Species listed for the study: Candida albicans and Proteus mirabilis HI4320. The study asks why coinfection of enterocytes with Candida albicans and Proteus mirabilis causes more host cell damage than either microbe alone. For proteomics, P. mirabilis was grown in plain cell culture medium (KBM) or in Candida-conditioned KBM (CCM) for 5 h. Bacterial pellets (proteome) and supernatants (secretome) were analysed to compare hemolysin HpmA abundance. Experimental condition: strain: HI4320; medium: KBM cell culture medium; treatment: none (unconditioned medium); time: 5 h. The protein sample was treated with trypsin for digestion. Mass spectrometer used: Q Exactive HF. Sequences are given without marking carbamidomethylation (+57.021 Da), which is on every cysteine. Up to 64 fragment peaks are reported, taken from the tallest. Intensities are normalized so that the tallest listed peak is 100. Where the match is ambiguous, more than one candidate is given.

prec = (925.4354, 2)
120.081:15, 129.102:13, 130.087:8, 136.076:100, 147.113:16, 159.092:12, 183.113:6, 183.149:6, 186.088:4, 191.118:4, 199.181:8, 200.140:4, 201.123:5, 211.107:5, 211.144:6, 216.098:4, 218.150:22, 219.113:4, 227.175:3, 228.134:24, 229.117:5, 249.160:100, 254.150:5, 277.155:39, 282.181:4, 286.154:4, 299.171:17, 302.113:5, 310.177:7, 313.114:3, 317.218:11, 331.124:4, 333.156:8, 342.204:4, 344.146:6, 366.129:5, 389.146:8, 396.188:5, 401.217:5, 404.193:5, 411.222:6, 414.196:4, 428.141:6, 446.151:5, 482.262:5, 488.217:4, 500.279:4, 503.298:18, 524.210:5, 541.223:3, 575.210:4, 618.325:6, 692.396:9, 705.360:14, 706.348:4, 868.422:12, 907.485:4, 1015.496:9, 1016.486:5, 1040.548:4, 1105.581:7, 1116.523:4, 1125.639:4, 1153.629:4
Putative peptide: YLLDDNTFYSDWVAK
Estimated confidence: high, 99%
Runners-up: -
Modifications: none; Molecular formula: C87H120N18O27; Precursor error: -0.4 ppm; Share of listed intensity explained: 71%; Cleavages seen: 9 of 14; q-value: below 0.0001; From protein: ATP-dependent dethiobiotin synthetase BioD (bioD_2, A0A0J1CFJ2); Location: 116-130; Taxon: Proteus mirabilis; Neutral mass: 1848.856 Da
Explained peaks: 147.113 y1, 218.150 y2, 317.218 y3, 503.298 y4, 618.325 y5, 705.360 y6, 868.422 y7, 1015.496 y8, 277.155 b2, 129.102 y1-H2O, 130.087 y1-NH3, 200.140 y2-H2O, 201.123 y2-NH3, 249.160 a2, 199.181 internal LL-CO, 216.098 internal NT, 227.175 internal LL, 229.117 internal LD, 286.154 internal WV, 302.113 internal DW, 313.114 internal DNT-H2O, 331.124 internal DNT, 342.204 internal LLD, 344.146 internal LDD, 366.129 internal YSD, 389.146 internal SDW, 446.151 internal DDNT, 488.217 internal SDWV, 120.081 imm(F), 136.076 imm(Y), 159.092 imm(W)
Probable second peptide in the scan: INAFAPSADRPFVLGLPTGGTPLATYK [z=3] - 228.134 b2, 299.171 b3, 310.177 y2, 411.222 y3, 482.262 y4, 692.396 y6, 907.485 y9